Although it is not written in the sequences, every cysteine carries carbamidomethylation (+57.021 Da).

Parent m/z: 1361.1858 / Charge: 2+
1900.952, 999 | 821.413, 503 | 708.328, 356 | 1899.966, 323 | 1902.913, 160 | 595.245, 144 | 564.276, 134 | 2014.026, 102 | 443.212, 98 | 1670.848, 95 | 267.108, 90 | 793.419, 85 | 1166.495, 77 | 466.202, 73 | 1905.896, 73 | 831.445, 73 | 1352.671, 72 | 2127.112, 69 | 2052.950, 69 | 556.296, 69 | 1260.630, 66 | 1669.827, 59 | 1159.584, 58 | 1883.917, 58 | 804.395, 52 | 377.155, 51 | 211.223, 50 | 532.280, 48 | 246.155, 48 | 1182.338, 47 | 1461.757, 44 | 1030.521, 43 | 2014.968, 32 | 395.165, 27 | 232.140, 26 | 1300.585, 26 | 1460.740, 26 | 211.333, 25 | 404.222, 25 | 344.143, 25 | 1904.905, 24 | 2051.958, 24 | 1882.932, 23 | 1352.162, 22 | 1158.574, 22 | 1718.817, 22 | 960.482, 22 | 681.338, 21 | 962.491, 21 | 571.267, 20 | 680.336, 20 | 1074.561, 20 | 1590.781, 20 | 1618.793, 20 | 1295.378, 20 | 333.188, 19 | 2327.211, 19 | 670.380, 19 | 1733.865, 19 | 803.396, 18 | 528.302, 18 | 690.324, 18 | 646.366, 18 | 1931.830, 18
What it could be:
#1 HEQAELIPANN[Deamidated]ETSLLEWLQATGR: 55%
#2 HEQAELIPAN[Deamidated]NETSLLEWLQATGR: 5%
The site of the modification is ambiguous.
Observed mass: 2720.357 Da
Peaks accounted for (first sequence):
1900.952, 999 = y(17) | 821.413, 503 = b(7) | 708.328, 356 = b(6) | 1899.966, 323 = ? | 1902.913, 160 = ? | 595.245, 144 = b(5) | 564.276, 134 = ? | 2014.026, 102 = y(18) | 443.212, 98 = ? | 1670.848, 95 = ? | 267.108, 90 = b(2) | 793.419, 85 = a(7) | 1166.495, 77 = ? | 466.202, 73 = b(4) | 1905.896, 73 = ? | 831.445, 73 = y(7) | 1352.671, 72 = precursor-17(2+) | 2127.112, 69 = y(19) | 2052.950, 69 = ? | 556.296, 69 = ? | 1260.630, 66 = ? | 1669.827, 59 = ? | 1159.584, 58 = b(20)(2+) | 1883.917, 58 = y(17)-17 | 804.395, 52 = b(7)-17 | 377.155, 51 = b(3)-18 | 211.223, 50 = ? | 532.280, 48 = y(5) | 246.155, 48 = ? | 1182.338, 47 = ? | 1461.757, 44 = ? | 1030.521, 43 = ? | 2014.968, 32 = ? | 395.165, 27 = b(3) | 232.140, 26 = y(2) | 1300.585, 26 = ? | 1460.740, 26 = ? | 211.333, 25 = ? | 404.222, 25 = y(4) | 344.143, 25 = ? | 1904.905, 24 = ? | 2051.958, 24 = ? | 1882.932, 23 = y(17)-18 | 1352.162, 22 = precursor-18(2+) | 1158.574, 22 = ? | 1718.817, 22 = ? | 960.482, 22 = y(8) | 681.338, 21 = ? | 962.491, 21 = ? | 571.267, 20 = ? | 680.336, 20 = a(6) | 1074.561, 20 = ? | 1590.781, 20 = ? | 1618.793, 20 = y(14) | 1295.378, 20 = ? | 333.188, 19 = y(3) | 2327.211, 19 = y(21) | 670.380, 19 = ? | 1733.865, 19 = ? | 803.396, 18 = b(7)-18 | 528.302, 18 = ? | 690.324, 18 = b(6)-18 | 646.366, 18 = ? | 1931.830, 18 = ?

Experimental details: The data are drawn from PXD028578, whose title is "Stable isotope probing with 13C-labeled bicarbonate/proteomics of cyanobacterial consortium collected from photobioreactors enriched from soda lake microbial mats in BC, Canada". Cell pellets lysed in SDT buffer with bead beating and heating; FASP tryptic digestion; nanoLC on 50 cm PepMap C18 column, 260 min gradient, Q Exactive Plus Orbitrap; 13C/12C of peptides by Calis-p. Sample details: organism: cyanobacterial consortium (Candidatus Phormidium alkaliphilum with heterotrophic bacteria); material: cell pellet; treatment: 13C-bicarbonate (2% 13C); setting: stirred photobioreactor, 16:8 h light:dark. The digest was prepared with trypsin. Precursor fragmentation: HCD.